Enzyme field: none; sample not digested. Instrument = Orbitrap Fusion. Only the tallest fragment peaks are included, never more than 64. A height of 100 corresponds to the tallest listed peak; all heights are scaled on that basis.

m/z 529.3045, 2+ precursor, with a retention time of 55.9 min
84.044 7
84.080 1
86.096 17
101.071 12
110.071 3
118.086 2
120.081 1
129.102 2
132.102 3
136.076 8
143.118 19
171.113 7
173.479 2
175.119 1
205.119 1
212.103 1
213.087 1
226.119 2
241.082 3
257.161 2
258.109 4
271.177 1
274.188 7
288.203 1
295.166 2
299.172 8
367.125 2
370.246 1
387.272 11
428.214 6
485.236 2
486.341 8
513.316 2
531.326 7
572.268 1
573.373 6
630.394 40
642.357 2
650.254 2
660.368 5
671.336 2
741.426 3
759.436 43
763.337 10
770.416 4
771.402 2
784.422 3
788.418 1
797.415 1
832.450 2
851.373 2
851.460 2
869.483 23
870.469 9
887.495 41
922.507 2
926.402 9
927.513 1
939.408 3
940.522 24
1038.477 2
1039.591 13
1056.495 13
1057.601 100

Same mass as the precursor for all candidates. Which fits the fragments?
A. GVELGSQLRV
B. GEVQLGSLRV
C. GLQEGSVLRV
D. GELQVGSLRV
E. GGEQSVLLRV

Option C. Matched b and y ions by option: 6 for A, 7 for B, 16 for C, 9 for D and 6 for E.

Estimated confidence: 99%
Annotated peaks: 84.04 Imm-E-H2O; 86.10 Imm-L/I; 101.07 Imm-Q; 118.09 y1; 143.12 a2; 171.11 b2; 257.16 y2-NH3; 258.11 internal QE; 271.18 a3; 274.19 y2; 299.17 b3; 370.25 y3-NH3; 387.27 y3; 428.21 b4; 485.24 b5; 486.34 y4; 572.27 b6; 573.37 y5; 630.39 y6; 671.34 b7; 741.43 y7-H2O; 759.44 y7; 784.42 b8; 869.48 y8-H2O; 870.47 y8-NH3; 887.50 y8; 922.51 b9-H2O; 940.52 b9; 1057.60 precursor